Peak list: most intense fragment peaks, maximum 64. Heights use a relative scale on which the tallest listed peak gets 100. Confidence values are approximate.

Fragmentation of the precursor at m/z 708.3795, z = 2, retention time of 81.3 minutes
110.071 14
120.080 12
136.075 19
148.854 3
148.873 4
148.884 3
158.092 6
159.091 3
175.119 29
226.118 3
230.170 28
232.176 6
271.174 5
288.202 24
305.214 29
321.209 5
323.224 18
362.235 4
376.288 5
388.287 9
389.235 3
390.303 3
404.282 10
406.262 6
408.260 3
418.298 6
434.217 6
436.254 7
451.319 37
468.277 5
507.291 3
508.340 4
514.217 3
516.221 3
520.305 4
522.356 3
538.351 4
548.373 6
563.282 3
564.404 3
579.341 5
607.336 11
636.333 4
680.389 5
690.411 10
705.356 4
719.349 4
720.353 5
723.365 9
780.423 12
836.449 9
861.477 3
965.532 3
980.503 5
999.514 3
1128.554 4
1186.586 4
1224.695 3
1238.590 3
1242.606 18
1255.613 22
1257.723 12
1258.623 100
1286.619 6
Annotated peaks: 175.12 -> y(1) +R | 288.20 -> y(2) +I | 780.42 -> y(6) | 980.50 -> y(8) +AE | 436.25 -> b(1) +[TMTpro]-M | 507.29 -> b(2) +A | 636.33 -> b(3) +E | 723.37 -> b(4) +S | 836.45 -> b(5) +L | 999.51 -> b(6) +Y | 1128.55 -> b(7) +E | 158.09 -> y(1)-NH3 | 271.17 -> y(2)-NH3 | 563.28 -> y(4)-NH3 | 705.36 -> b(4)-H2O | 408.26 -> a(1) | 136.08 -> immonium Y | 305.21 -> whole tag
Rank 1: [TMTpro]-MAESLYEIR [0.99]
Modifications: a TMTpro tag on the N-terminus
Formula: C56[13C]7H103N13[15N]2O19S
Bonds covered: 8 of 8
Species: Mus musculus
Order not shown by the fragments: none

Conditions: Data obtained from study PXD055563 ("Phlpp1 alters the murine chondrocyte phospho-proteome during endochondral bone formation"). Sample from Mus musculus. Digest: trypsin. Measured on Orbitrap Fusion Lumos.